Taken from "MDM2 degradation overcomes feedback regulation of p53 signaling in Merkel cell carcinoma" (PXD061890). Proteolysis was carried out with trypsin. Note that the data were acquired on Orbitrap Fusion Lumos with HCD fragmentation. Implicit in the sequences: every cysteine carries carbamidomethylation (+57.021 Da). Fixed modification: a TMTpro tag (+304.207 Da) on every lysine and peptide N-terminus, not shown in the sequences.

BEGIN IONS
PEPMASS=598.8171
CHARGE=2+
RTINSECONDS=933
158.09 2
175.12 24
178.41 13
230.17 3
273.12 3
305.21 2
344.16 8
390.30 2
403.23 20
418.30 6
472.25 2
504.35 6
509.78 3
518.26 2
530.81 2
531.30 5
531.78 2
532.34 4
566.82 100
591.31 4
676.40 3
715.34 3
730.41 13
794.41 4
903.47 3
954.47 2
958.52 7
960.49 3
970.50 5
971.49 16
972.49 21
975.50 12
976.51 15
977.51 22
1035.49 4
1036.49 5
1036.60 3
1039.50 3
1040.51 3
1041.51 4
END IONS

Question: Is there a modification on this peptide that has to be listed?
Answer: Yes. Reportable: oxidation on M3.

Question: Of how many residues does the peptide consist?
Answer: 7 residues long.

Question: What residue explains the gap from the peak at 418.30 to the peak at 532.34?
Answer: The peaks are 114.04 apart, matching asparagine (N) with residue mass 114.04.

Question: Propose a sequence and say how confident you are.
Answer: LNM(ox)DLDR
Chance of being right: 99%

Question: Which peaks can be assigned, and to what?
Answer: y1 (175.12), y3 (403.23), y4 (518.26), b1 (418.30), b2 (532.34), b4 (794.41), y1-NH3 (158.09), y2-NH3 (273.12), y6-CH4SO (715.34), b4-CH4SO (730.41), b6-CH4SO (958.52), a1 (390.30), a2 (504.35), parent-CH4SO++ (566.82), intact tag (305.21)

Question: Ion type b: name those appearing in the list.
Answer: b1, b2 and b4.

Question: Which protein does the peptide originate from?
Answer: Wings apart-like protein homolog (WAPL, Q7Z5K2), residues 732 to 738.

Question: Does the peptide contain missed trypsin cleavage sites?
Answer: Count: 0.